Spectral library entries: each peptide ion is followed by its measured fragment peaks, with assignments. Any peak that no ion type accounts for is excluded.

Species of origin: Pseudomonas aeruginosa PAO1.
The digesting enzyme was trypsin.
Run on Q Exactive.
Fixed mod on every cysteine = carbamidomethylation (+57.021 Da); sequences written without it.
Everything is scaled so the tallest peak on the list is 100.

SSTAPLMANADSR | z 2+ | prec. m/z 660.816
145.098  1 (TA-CO internal)
147.077  1 (a2)
169.098  1 (AP internal)
173.093  3 (TA internal)
175.073  3 (b2)
175.119  8 (y1)
183.150  9 (PL-CO internal)
211.145  11 (PL internal)
258.109  37 (b3-H2O)
262.152  21 (y2)
276.120  9 (b3)
329.146  18 (b4-H2O)
342.188  3 (PLM internal)
347.159  3 (b4)
413.223  2 (APLM internal)
487.741  26 (y9^2)
523.262  2 (y10^2)
562.260  7 (y5)
564.786  3 (y11-H2O^2)
633.298  19 (y6)
764.340  26 (y7)
957.455  1 (y9-NH3)
974.475  100 (y9)
1045.516  8 (y10)
Probability correct: 99%

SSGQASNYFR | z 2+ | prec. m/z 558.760
84.045  12 (Q-NH3 immonium)
87.056  10 (N immonium)
101.071  20 (Q immonium)
120.081  32 (F immonium)
147.076  45 (a2)
157.061  6 (b2-H2O)
175.071  40 (b2)
175.119  45 (y1)
214.083  20 (b3-H2O)
273.120  6 (SGQ internal)
322.187  17 (y2)
360.152  6 (b4)
434.209  11 (y7-H2O^2)
485.251  16 (y3)
599.294  18 (y4)
686.325  65 (y5)
739.350  11 (y6-H2O)
757.362  100 (y6)
868.391  9 (y7-NH3)
885.425  12 (y7)
925.415  6 (y8-NH3)
942.440  32 (y8)
Probability correct: 99%